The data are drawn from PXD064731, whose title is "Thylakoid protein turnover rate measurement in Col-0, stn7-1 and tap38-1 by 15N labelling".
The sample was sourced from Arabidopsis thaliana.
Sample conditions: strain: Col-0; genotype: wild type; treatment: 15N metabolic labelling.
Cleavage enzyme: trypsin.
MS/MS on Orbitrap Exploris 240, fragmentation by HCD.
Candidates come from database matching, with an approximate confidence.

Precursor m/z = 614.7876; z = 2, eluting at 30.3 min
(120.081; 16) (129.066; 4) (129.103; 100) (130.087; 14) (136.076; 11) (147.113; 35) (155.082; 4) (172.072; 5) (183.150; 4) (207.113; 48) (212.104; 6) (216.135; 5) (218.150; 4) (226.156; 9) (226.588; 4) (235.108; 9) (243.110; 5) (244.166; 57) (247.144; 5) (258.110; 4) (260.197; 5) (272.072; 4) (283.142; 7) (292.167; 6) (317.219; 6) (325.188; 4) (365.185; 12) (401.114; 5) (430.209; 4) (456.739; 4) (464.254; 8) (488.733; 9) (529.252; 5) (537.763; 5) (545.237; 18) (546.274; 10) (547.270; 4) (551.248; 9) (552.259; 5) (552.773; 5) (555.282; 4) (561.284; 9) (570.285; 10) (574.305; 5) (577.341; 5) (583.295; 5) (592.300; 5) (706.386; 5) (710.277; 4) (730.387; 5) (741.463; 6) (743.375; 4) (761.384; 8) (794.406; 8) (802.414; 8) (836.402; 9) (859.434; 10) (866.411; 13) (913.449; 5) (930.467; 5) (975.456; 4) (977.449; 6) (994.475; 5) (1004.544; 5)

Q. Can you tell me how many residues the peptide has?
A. 10 residues.

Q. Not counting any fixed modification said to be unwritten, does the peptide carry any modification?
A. Yes, the peptide is modified: carbamidomethylation on C4 and oxidation on M8.

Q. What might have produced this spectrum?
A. SFQC[+57.0215]ELVM[+15.9949]AK
Reliability: 99%
Also possible: none

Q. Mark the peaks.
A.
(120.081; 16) [imm. F] (129.066; 4) [n/a] (129.103; 100) [y1-H2O+] (130.087; 14) [y1-NH3+] (136.076; 11) [n/a] (147.113; 35) [y1+] (155.082; 4) [n/a] (172.072; 5) [n/a] (183.150; 4) [n/a] (207.113; 48) [a2+] (212.104; 6) [n/a] (216.135; 5) [n/a] (218.150; 4) [y2+] (226.156; 9) [n/a] (226.588; 4) [n/a] (235.108; 9) [b2+] (243.110; 5) [n/a] (244.166; 57) [n/a] (247.144; 5) [n/a] (258.110; 4) [n/a] (260.197; 5) [n/a] (272.072; 4) [n/a] (283.142; 7) [n/a] (292.167; 6) [n/a] (317.219; 6) [n/a] (325.188; 4) [n/a] (365.185; 12) [y3+] (401.114; 5) [n/a] (430.209; 4) [n/a] (456.739; 4) [n/a] (464.254; 8) [y4+] (488.733; 9) [y8-H2O++] (529.252; 5) [n/a] (537.763; 5) [n/a] (545.237; 18) [n/a] (546.274; 10) [n/a] (547.270; 4) [n/a] (551.248; 9) [n/a] (552.259; 5) [n/a] (552.773; 5) [n/a] (555.282; 4) [n/a] (561.284; 9) [n/a] (570.285; 10) [n/a] (574.305; 5) [n/a] (577.341; 5) [y5+] (583.295; 5) [n/a] (592.300; 5) [n/a] (706.386; 5) [y6+] (710.277; 4) [n/a] (730.387; 5) [n/a] (741.463; 6) [n/a] (743.375; 4) [n/a] (761.384; 8) [n/a] (794.406; 8) [n/a] (802.414; 8) [y7-CH4SO+] (836.402; 9) [n/a] (859.434; 10) [n/a] (866.411; 13) [y7+] (913.449; 5) [n/a] (930.467; 5) [y8-CH4SO+] (975.456; 4) [n/a] (977.449; 6) [y8-NH3+] (994.475; 5) [y8+] (1004.544; 5) [n/a]

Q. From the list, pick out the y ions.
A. y1, y2, y3, y4, y5, y6, y7 and y8.

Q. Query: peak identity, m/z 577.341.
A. Assignment for m/z 577.341: y5+, i.e. the last 5 residues (LVMAK), charge 1+.

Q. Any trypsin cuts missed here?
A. The peptide contains none.